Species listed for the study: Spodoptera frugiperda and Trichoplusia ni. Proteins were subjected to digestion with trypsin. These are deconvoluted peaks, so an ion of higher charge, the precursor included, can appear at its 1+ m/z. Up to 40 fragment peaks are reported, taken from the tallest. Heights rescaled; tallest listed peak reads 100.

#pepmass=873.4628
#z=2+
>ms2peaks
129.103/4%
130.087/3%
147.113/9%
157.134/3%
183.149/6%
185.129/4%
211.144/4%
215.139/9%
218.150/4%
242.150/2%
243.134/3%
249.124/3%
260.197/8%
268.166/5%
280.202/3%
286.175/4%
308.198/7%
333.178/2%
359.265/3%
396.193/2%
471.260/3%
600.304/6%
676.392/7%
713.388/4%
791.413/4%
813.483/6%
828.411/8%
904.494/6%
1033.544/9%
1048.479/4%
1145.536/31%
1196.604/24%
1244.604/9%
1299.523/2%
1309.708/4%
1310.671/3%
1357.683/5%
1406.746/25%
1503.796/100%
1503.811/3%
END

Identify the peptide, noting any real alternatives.
EIPPIYELDTTDVLK
Est. probability: 99%
Competing matches: none close

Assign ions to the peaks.
y(1)-H2O at 129.103; y(1)-NH3 at 130.087; y(1) at 147.113; internal IP-CO at 183.149; internal IP at 211.144; a(2) at 215.139; b(2) at 243.134; y(2) at 260.197; internal IPP at 308.198; y(3) at 359.265; internal PPIY at 471.260; internal PPIYE at 600.304; y(6) at 676.392; b(6) at 713.388; y(7) at 791.413; y(8) at 904.494; y(9) at 1033.544; y(10) at 1196.604; y(12) at 1406.746; y(13) at 1503.796

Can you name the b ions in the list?
b2 and b6.

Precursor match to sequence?
The error is -1.4 ppm relative to the theoretical m/z of 873.4640.